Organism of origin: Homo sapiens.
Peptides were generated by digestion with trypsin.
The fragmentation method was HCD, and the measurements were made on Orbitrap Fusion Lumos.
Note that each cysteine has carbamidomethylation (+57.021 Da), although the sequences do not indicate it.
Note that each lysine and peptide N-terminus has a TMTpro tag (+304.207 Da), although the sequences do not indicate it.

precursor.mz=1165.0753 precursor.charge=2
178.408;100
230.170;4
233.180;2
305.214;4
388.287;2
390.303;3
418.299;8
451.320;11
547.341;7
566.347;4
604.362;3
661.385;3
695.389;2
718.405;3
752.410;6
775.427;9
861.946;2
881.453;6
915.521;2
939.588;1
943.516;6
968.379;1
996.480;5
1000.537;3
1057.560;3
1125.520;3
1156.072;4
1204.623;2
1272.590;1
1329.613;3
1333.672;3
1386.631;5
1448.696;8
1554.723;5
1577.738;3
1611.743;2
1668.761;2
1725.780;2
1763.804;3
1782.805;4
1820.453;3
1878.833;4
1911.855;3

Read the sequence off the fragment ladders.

Neutral precursor mass: 2328.136 Da, from m/z 1165.0753 at charge 2+.

Series: y; read from: C-terminus; start: water plus a proton (19.018):
y1 451.320: +432.302 = K(+304.21)
y2 566.347: +115.027 = D
y3 695.389: +129.042 = E
y4 752.410: +57.021 = G
y5 881.453: +129.043 = E
y6 996.480: +115.027 = D
y7 1125.520: +129.040 = E
y8 1272.590: +147.070 = F
y9 1329.613: +57.023 = G
y10 1386.631: +57.018 = G
y12 1554.723: +168.092 = perhaps A + P (order unknown)
y13 1611.743: +57.020 = G
y14 1668.761: +57.018 = G
y15 1725.780: +57.019 = G
y16 1782.805: +57.025 = G
y17 1911.855: +129.050 = E
What remains between the final y ion and the whole peptide (MH+)? 417.29 = L/I with the terminal +304.21

In the b series, reading runs from the N-terminus and begins at a proton (1.007):
b1 418.299: +417.292 = L/I with the terminal +304.21
b2 547.341: +129.042 = E
b3 604.362: +57.021 = G
b4 661.385: +57.023 = G
b5 718.405: +57.020 = G
b6 775.427: +57.022 = G
b8 943.516: +168.089 = perhaps A + P (order unknown)
b9 1000.537: +57.021 = G
b10 1057.560: +57.023 = G
b11 1204.623: +147.063 = F
b12 1333.672: +129.049 = E
b13 1448.696: +115.024 = D
b14 1577.738: +129.042 = E
b 1763.804: +186.066 = perhaps W, or A + D, or E + G (order unknown)
b 1878.833: +115.029 = D
Difference between MH+ less water and the last b ion: 432.30 = K(+304.21)

The steps fix LEGGGG<gap 168.089>GGFEDEGEDK, where a mass stands for residues that they leave open. Leu and Ile weigh the same, so both are written L.

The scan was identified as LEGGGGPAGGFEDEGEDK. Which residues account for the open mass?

PA weighs 168.090, for the gap of 168.089.
Its calculated mass is 2328.137 Da, and the precursor gives 2328.136.

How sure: confident
Fragment matches: 305.214 = whole tag | 390.303 = a1 | 418.299 = b1 | 451.320 = y1 | 547.341 = b2 | 566.347 = y2 | 604.362 = b3 | 661.385 = b4 | 695.389 = y3 | 718.405 = b5 | 752.410 = y4 | 775.427 = b6 | 881.453 = y5 | 915.521 = a8 | 943.516 = b8 | 996.480 = y6 | 1000.537 = b9 | 1057.560 = b10 | 1125.520 = y7 | 1156.072 = p-H2O 2+ | 1204.623 = b11 | 1272.590 = y8 | 1329.613 = y9 | 1333.672 = b12 | 1386.631 = y10 | 1448.696 = b13 | 1554.723 = y12 | 1577.738 = b14 | 1611.743 = y13 | 1668.761 = y14 | 1725.780 = y15 | 1763.804 = b16 | 1782.805 = y16 | 1878.833 = b17 | 1911.855 = y17